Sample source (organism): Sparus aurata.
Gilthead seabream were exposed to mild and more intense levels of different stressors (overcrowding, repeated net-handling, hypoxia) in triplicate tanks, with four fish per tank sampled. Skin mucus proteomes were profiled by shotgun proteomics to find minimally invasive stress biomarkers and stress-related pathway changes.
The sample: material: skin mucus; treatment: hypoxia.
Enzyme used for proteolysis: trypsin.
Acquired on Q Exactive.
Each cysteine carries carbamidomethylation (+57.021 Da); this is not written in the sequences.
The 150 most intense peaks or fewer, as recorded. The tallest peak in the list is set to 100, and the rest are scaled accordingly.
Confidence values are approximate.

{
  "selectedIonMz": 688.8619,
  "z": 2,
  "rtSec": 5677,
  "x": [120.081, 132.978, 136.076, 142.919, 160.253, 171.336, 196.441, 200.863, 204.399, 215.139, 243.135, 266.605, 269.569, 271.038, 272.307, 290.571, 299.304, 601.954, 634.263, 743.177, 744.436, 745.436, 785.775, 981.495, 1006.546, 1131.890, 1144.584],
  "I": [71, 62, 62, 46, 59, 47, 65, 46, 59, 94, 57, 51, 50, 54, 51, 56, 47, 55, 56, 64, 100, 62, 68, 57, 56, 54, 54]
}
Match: EIQDFSGLQALR (confidence 0.90)
Calculated monoisotopic mass: 1375.7096 Da | Precursor error: -0.2 ppm | Intensity explained: 27% | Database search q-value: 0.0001 | Taxon: Sparus aurata | Residues the ladder does not order: E1-I2, D4-F5, S6-R12
Labelled peaks:
120.08	F immonium
215.14	a(2)
243.14	b(2)
744.44	y(7)
745.44	y(7) 13C
1006.55	y(9)